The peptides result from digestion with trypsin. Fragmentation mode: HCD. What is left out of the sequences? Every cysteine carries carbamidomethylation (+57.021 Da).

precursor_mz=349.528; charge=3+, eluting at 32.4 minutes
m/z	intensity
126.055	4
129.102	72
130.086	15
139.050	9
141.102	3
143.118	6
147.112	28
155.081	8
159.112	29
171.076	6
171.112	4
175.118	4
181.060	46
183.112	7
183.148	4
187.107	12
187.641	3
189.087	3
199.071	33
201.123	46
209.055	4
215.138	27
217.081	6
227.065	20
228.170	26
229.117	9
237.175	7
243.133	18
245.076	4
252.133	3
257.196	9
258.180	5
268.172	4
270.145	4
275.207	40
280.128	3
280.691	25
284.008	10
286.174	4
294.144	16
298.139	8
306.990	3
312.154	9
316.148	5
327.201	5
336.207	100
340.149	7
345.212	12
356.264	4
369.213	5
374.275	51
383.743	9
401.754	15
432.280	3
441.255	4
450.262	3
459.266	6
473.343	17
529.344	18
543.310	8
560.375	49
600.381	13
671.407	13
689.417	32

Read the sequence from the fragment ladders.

The precursor at m/z 349.528, charge 3+, has a neutral mass of 1045.562 Da.

y-ion series, C-terminus onward, starting at 19.018 (water plus a proton):
y1 147.112: +128.094 = K
y2 275.207: +128.095 = K
y3 374.275: +99.068 = V
y4 473.343: +99.068 = V
y5 560.375: +87.032 = S
y6 689.417: +129.042 = E
Remaining mass between the last y ion and MH+: 357.15 = an unassigned stretch

That gives <357.15>ESVVKK; these steps do not settle the rest.

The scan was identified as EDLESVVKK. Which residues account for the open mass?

The gap of 357.15 is EDL, calculated 357.154.
Peptide mass: 1045.566 Da (calculated).

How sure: 99%
Annotation: 129.102 y1-H2O | 130.086 y1-NH3 | 147.112 y1 | 159.112 internal SV-CO | 187.107 internal SV | 187.641 y3^2 | 201.123 internal DL-CO | 215.138 internal LE-CO | 217.081 a2 | 227.065 b2-H2O | 228.170 internal VK | 229.117 internal DL | 237.175 y4^2 | 243.133 internal LE | 245.076 b2 | 257.196 y2-H2O | 258.180 y2-NH3 | 268.172 y7^3 | 275.207 y2 | 280.691 y5^2 | 286.174 internal SVV | 298.139 internal ESV-H2O | 316.148 internal ESV | 336.207 y6-H2O^2 | 340.149 b3-H2O | 345.212 y6^2 | 356.264 y3-H2O | 374.275 y3 | 401.754 y7^2 | 450.262 y8-H2O^2 | 459.266 y8^2 | 473.343 y4 | 560.375 y5 | 671.407 y6-H2O | 689.417 y6